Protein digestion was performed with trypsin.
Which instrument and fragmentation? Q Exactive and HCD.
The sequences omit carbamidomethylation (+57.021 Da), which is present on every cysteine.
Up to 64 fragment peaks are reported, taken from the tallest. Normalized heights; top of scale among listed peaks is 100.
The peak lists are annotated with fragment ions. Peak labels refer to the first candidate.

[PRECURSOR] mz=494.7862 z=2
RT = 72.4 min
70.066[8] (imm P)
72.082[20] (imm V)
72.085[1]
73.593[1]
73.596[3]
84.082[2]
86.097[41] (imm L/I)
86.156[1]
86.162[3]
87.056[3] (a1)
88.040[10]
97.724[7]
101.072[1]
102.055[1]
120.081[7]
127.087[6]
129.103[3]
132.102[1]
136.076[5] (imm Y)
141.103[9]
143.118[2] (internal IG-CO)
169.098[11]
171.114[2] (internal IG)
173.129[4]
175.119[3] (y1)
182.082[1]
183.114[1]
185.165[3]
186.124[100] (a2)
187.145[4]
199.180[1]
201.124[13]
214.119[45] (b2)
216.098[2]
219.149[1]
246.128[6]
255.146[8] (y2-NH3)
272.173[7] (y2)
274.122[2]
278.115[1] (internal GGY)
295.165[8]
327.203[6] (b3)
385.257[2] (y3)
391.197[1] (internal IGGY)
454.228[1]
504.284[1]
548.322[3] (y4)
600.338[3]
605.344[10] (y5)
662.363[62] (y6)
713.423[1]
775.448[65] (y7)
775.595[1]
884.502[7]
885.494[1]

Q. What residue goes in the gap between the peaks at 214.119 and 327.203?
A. The peaks are 113.084 apart, matching leucine or isoleucine (L/I) with residue mass 113.084.

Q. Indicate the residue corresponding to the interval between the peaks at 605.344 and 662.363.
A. The peaks are 57.019 apart, matching glycine (G) with residue mass 57.021.

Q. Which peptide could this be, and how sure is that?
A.
1. NVIGGYIPR, probability 99%

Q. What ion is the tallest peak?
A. Ion a2 is the peak at m/z 186.124: the first 2 residues (NV), charge 1+, minus CO.

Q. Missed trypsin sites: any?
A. No missed sites.